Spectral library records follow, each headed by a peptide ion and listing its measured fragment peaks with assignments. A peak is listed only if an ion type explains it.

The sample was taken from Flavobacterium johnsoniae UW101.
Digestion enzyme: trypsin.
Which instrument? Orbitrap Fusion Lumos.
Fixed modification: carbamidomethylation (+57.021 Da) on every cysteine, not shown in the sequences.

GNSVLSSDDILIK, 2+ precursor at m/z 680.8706
{129.102, 12%} (y1-18)
{130.086, 13%} (y1-17)
{147.113, 14%} (y1)
{159.113, 10%} (int SV-28)
{172.072, 19%} (b2)
{173.128, 6%} (int LS-28)
{187.108, 10%} (int SV)
{201.123, 6%} (int LS)
{202.082, 5%} (int NS)
{241.093, 63%} (b3-18)
{259.104, 27%} (b3)
{260.197, 15%} (y2)
{340.162, 21%} (b4-18)
{341.145, 5%} (b4-17)
{358.175, 10%} (b4)
{373.281, 22%} (y3)
{405.125, 8%} (int SSDD)
{486.366, 13%} (y4)
{601.391, 10%} (y5)
{716.419, 6%} (y6)
{803.451, 21%} (y7)
{872.474, 5%} (y8-18)
{890.483, 92%} (y8)
{1003.567, 100%} (y9)
{1102.634, 10%} (y10)
{1103.641, 11%} (y10 M+1)
Certainty: 99%

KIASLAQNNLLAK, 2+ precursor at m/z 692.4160
{129.102, 100%} (y1-18)
{130.085, 7%} (y1-17)
{147.112, 17%} (y1)
{185.128, 4%} (int IA)
{200.139, 3%} (y2-18)
{214.190, 4%} (a2)
{218.149, 25%} (y2)
{224.175, 5%} (b2-18)
{225.159, 4%} (b2-17)
{242.186, 9%} (b2)
{254.150, 5%} (int IAS-18)
{272.161, 4%} (int IAS)
{285.228, 6%} (a3)
{295.212, 5%} (b3-18)
{313.223, 11%} (b3)
{331.233, 11%} (y3)
{382.244, 3%} (b4-18)
{470.233, 3%} (int QNNL)
{470.764, 6%} (b9^2)
{485.344, 7%} (a5)
{495.329, 5%} (b5-18)
{513.338, 8%} (b5)
{527.304, 7%} (b10^2)
{558.360, 5%} (y5)
{584.377, 4%} (b6)
{672.402, 12%} (y6)
{683.905, 4%} (precursor-17^2)
{684.408, 5%} (precursor-17^2 M+1)
{712.433, 5%} (b7)
{783.430, 5%} (y7-17)
{800.461, 13%} (y7)
{826.476, 5%} (b8)
{871.497, 39%} (y8)
{923.494, 3%} (b9-17)
{940.518, 16%} (b9)
{984.582, 19%} (y9)
{1025.608, 3%} (a10)
{1036.578, 4%} (b10-17)
{1053.601, 21%} (b10)
{1071.612, 31%} (y10)
{1125.629, 5%} (y11-17)
{1142.649, 75%} (y11)
{1166.683, 7%} (b11)
{1237.720, 5%} (b12)
{1238.715, 5%} (y12-17)
{1255.733, 21%} (y12)
Certainty: 99%